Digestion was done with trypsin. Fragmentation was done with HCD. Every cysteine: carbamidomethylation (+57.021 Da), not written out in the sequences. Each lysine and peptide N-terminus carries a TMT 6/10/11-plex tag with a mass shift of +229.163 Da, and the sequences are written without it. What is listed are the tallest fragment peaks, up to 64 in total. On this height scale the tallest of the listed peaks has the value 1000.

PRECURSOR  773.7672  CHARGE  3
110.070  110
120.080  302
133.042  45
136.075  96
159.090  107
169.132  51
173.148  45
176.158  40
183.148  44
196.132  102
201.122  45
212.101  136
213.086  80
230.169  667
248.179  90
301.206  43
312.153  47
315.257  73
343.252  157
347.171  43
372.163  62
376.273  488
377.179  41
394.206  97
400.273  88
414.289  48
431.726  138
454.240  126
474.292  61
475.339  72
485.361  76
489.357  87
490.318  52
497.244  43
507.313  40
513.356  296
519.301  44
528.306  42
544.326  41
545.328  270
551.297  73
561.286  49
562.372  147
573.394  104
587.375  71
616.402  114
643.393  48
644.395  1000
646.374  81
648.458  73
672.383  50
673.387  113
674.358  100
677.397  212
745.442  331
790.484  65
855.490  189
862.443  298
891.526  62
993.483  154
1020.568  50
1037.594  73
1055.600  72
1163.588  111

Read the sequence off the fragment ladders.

A neutral mass of 2318.280 Da follows from the precursor at m/z 773.7672 with charge 3+.

y series, read from the C-terminus, starting from water plus a proton (19.018):
y1 376.273: +357.255 = K(+229.16)
y2 475.339: +99.066 = V
y3 562.372: +87.033 = S
y4 677.397: +115.025 = D
y5 790.484: +113.087 = L/I
y6 891.526: +101.042 = T
y7 1020.568: +129.042 = E
Between the last y ion and the whole peptide (MH+): 1298.72 = unidentified residues

The b ladder begins at 1.007 (a proton) and is read from the N-terminus:
b1 343.252: +342.245 = L/I with the terminal +229.16
b2 474.292: +131.040 = M
b3 545.328: +71.036 = A
b4 644.395: +99.067 = V
b6 855.490: +211.095 = a gap, perhaps N + P
b8 1055.600: +200.110 = a gap, perhaps L/I + S, or T + V

Across the two ladders, b 1055.600 to the complement of y 1020.568: 244.13 = a gap, perhaps F + P, or L/I + M

Partial sequence: LMAV{211.095}{200.110}{244.13}ETLDSVK. Read L as L or I.

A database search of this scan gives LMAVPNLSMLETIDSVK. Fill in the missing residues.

PN accounts for the 211.095 gap (calc. 211.096).
LS accounts for the 200.110 gap (calc. 200.116).
ML accounts for the 244.13 gap (calc. 244.125).
Total: 2318.300 Da calculated, 2318.280 Da from the precursor.

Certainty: 0.99
Fragment ions: 230.17 -> cleaved tag | 315.26 -> a1+ | 343.25 -> b1+ | 376.27 -> y1+ | 474.29 -> b2+ | 475.34 -> y2+ | 545.33 -> b3+ | 562.37 -> y3+ | 616.40 -> a4+ | 644.40 -> b4+ | 677.40 -> y4+ | 790.48 -> y5+ | 855.49 -> b6+ | 891.53 -> y6+ | 1020.57 -> y7+ | 1037.59 -> b8-H2O+ | 1055.60 -> b8+